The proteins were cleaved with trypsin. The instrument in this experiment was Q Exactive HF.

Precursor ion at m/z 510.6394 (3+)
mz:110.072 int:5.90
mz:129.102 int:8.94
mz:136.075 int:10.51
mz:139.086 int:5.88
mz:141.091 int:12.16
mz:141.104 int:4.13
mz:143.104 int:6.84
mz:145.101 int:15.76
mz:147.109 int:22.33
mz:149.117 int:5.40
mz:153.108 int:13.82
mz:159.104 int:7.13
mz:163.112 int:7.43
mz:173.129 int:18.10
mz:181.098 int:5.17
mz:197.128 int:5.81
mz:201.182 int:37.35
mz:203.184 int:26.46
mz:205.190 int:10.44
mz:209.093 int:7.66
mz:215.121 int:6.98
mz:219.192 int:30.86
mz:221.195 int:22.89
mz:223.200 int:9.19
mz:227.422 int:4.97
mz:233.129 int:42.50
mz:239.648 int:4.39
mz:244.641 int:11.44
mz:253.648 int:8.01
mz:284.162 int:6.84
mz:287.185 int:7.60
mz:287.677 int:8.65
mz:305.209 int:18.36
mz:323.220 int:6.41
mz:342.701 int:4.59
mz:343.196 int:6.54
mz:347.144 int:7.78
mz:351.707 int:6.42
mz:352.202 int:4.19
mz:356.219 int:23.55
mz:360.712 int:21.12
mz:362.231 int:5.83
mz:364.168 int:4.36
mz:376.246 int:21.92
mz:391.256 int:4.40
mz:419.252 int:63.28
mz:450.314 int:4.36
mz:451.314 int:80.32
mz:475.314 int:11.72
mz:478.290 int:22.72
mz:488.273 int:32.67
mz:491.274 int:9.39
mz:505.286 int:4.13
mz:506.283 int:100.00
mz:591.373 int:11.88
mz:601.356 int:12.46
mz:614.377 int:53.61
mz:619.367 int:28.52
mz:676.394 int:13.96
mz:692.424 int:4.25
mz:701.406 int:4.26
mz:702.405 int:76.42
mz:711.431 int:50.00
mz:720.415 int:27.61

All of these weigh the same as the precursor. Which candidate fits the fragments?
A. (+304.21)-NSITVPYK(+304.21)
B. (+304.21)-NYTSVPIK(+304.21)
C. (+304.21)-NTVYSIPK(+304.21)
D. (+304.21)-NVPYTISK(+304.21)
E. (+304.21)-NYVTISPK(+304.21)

(+304.21)-NSITVPYK(+304.21), candidate A. b and y ion matches: 8 for A, 2 for B, 3 for C, 2 for D and 2 for E.

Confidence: secure, 99%
Ion assignments: 136.08 is immonium Y, 197.13 is internal VP, 305.21 is whole tag, 356.22 is y3++, 391.26 is a1, 419.25 is b1, 451.31 is y1, 478.29 is a2, 488.27 is b2-H2O, 506.28 is b2, 591.37 is a3, 601.36 is b3-H2O, 614.38 is y2, 619.37 is b3, 692.42 is a4, 702.41 is b4-H2O, 711.43 is y3, 720.42 is b4